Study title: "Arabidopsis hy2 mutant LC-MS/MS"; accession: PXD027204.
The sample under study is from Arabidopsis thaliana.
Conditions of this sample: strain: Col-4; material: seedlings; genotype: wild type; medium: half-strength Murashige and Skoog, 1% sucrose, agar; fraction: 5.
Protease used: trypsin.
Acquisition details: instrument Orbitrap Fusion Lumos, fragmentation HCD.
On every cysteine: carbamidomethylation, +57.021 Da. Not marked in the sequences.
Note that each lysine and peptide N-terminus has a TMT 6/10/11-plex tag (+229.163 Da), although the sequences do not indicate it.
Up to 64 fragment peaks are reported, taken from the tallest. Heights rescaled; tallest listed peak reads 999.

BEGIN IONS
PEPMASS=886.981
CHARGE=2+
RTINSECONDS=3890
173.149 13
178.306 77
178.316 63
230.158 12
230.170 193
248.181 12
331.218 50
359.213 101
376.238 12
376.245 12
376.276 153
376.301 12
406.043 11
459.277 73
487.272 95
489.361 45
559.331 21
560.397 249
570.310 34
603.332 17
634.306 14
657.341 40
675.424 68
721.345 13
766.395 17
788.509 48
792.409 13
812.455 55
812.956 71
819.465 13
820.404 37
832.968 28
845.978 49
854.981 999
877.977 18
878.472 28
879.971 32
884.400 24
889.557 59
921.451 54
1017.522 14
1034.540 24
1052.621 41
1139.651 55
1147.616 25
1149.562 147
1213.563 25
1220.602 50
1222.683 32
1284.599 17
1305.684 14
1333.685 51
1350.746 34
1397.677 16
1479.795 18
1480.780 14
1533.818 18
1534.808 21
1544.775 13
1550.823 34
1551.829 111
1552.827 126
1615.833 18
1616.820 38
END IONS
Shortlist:
#1 EQM(ox)SYTIDALK (99%)
PTMs: oxidation on M3 | Molecular formula: C72[13C]8H131N15[15N]2O25S | Backbone bonds with an ion: 10 of 10 | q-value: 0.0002 | Residues whose order the peaks leave open: none
Assigned peaks:
- 376.28: y(1)
- 489.36: y(2)
- 560.40: y(3)
- 675.42: y(4)
- 788.51: y(5)
- 889.56: y(6)
- 1052.62: y(7)
- 1139.65: y(8)
- 359.21: b(1)
- 487.27: b(2)
- 634.31: b(3)
- 721.35: b(4)
- 884.40: b(5)
- 1213.56: b(8)
- 1284.60: b(9)
- 1397.68: b(10)
- 1222.68: y(9)-CH4SO
- 1350.75: y(10)-CH4SO
- 570.31: b(3)-CH4SO
- 657.34: b(4)-CH4SO
- 820.40: b(5)-CH4SO
- 921.45: b(6)-CH4SO
- 1034.54: b(7)-CH4SO
- 1149.56: b(8)-CH4SO
- 1220.60: b(9)-CH4SO
- 1333.69: b(10)-CH4SO
- 331.22: a(1)
- 459.28: a(2)
- 854.98: precursor-CH4SO++
- 877.98: precursor-H2O++
- 878.47: precursor-NH3++
- 230.17: tag ion